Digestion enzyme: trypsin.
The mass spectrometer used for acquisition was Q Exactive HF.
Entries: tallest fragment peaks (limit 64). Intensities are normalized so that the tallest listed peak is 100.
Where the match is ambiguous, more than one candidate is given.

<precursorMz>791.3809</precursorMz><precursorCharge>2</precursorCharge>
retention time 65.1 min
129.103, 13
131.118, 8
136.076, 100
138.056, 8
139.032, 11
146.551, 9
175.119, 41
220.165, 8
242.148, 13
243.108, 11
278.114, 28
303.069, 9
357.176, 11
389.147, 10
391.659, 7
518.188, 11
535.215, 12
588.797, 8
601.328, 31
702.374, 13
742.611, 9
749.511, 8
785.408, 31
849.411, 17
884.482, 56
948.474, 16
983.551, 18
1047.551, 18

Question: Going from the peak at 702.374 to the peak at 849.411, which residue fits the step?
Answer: The separation is 147.037, consistent with methionine (M) with oxidation at residue mass 147.035.

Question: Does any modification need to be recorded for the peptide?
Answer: Yes. To be listed: oxidation on M7.

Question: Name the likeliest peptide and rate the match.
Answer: YNQEVVM[Oxidation]TPITDR 0.99

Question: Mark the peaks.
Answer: y1 +R (175.119), y5 (601.328), y6 +T (702.374), y7 +M[Oxidation] (849.411), y8 +V (948.474), y9 +V (1047.551), y10 2+ +E (588.797), b2 +YN (278.114), b4 +QE (535.215), y7-CH4SO (785.408), y8-CH4SO (884.482), y9-CH4SO (983.551), b3-NH3 (389.147), b4-NH3 (518.188), int. NQ (243.108), int. QEV (357.176), imm(Y) (136.076)

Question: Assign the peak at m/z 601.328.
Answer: m/z: 601.328 | Ion: y5 | Description: the last 5 residues (PITDR), charge 1+

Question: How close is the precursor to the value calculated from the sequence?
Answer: Theory gives m/z 791.3825; the error is then -2.0 ppm.

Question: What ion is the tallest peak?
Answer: m/z 136.076 is imm(Y): the immonium ion of tyrosine.

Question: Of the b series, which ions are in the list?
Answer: b2 and b4.